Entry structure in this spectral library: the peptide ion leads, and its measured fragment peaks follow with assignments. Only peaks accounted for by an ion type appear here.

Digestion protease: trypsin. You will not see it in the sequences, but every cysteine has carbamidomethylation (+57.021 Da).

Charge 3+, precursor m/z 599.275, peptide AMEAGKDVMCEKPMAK
332.124	4	b3
432.200	2	y7^2+
446.237	18	y4
467.206	3	b9^2+
547.251	2	y9^2+
574.332	10	y5
575.598	20	y15^3+
668.814	2	y11^2+
688.827	3	y12-NH3^2+
703.380	5	y6
802.372	8	b8
846.382	8	y7-NH3
862.884	4	y15^2+
994.442	8	y8
1393.656	26	y12
1464.695	41	y13
1575.728	20	y14-H2O
1593.734	89	y14
1724.777	27	y15
1795.807	100	precursor
Confidence: firm

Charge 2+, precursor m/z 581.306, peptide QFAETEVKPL
229.149	31	y2
231.097	8	int. ET
248.136	64	a2
258.121	15	b2-H2O
276.128	19	b2
329.161	9	b3-H2O
330.141	21	b3-NH3
330.160	15	int. TEV
347.168	11	b3
357.243	24	y3
434.747	8	y8-H2O^2+
456.313	24	y4
458.195	19	b4-H2O
458.724	10	b8-NH3^2+
459.192	12	b4-NH3
459.205	9	int. ETEV
467.230	12	b8^2+
506.757	7	b9-H2O^2+
507.249	7	b9-NH3^2+
560.225	21	b5-NH3
572.302	98	precursor-H2O^2+
585.356	31	y5
668.384	9	y6-H2O
686.400	100	y6
688.290	34	b6-H2O
706.297	20	b6
787.344	41	b7-H2O
797.437	34	y7-H2O
805.368	15	b7
815.439	21	y7
886.489	35	y8
915.451	42	b8-H2O
933.461	10	b8
Confidence: firm

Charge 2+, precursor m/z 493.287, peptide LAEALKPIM
314.167	25	b3
339.235	29	int. LKP
357.206	13	a4
360.192	57	y3
385.203	33	b4
442.261	19	int. EALK
452.321	10	int. LKPI
488.281	77	y4
601.369	67	y5
626.377	12	b6
672.404	79	y6
723.432	44	b7
783.444	37	y7-H2O
801.444	100	y7
836.511	9	b8
872.485	77	y8
Confidence: firm